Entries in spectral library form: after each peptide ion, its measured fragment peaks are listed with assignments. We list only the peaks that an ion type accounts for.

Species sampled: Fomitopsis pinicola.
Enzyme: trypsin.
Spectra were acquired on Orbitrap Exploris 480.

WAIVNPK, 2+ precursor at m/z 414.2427
[129.102:64][y1-H2O]  [130.086:18][y1-NH3]  [147.113:26][y1]  [159.091:92][immonium W]  [230.129:17][a2]
[244.165:100][y2]  [341.183:22][y3-NH3]  [358.209:36][y3]  [405.728:21][parent-NH3++]  [457.279:21][y4]
[570.361:39][y5]  [641.394:62][y6]
Conf.: 99%

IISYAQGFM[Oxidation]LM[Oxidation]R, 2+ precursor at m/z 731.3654
[120.080:9][immonium F]  [136.076:16][immonium Y]  [173.129:14][int IS-CO]  [175.119:17][y1]  [199.180:100][a2]
[201.123:9][int IS]  [223.108:30][int SY-CO]  [227.175:43][b2]  [235.107:6][int YA]  [251.103:15][int SY]
[296.198:18][b3-H2O]  [314.208:16][b3]  [322.142:11][int SYA]  [435.233:12][y3]  [582.279:6][y4]
[722.367:29][parent-H2O++]  [850.427:27][y7-CH4SO]  [914.417:19][y7]  [921.463:31][y8-CH4SO]  [985.463:16][y8]
[1148.505:5][y9]  [1171.557:51][y10-CH4SO]  [1235.548:12][y10]
Conf.: 99%